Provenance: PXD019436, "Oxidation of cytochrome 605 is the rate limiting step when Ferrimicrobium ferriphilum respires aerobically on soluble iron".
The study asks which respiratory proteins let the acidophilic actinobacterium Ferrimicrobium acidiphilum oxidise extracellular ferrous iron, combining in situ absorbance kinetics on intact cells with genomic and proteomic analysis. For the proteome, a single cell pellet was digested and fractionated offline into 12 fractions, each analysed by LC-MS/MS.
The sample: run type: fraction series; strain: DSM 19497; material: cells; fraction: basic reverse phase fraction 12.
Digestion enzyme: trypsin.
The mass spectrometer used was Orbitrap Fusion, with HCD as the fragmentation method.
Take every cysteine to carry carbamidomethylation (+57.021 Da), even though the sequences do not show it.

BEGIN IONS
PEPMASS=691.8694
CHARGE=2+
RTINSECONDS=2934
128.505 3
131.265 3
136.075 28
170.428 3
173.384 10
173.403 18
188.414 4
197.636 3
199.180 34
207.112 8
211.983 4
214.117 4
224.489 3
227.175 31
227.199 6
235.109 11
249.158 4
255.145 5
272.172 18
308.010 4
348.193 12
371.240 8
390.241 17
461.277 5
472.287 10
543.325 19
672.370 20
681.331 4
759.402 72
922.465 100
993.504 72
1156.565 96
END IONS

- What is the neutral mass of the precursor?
  Neutral mass: 1381.724 Da; formula: (m/z − 1.00728) × 2.

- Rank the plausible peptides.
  {"LLYAYSEATVPR": "99%"}

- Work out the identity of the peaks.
  922.465 = y8, 1156.565 = y10, 759.402 = y7, 993.504 = y9, 199.180 = a2, 227.175 = b2, 136.075 = Imm-Y, 672.370 = y6, 543.325 = y5, 272.172 = y2, 390.241 = b3, 348.193 = internal LYA, 235.109 = internal YA, 472.287 = y4, 207.112 = internal YA-CO, 371.240 = y3, 255.145 = y2-NH3, 461.277 = b4

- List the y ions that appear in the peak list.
  y2, y3, y4, y5, y6, y7, y8, y9 and y10.

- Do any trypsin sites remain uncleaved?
  No.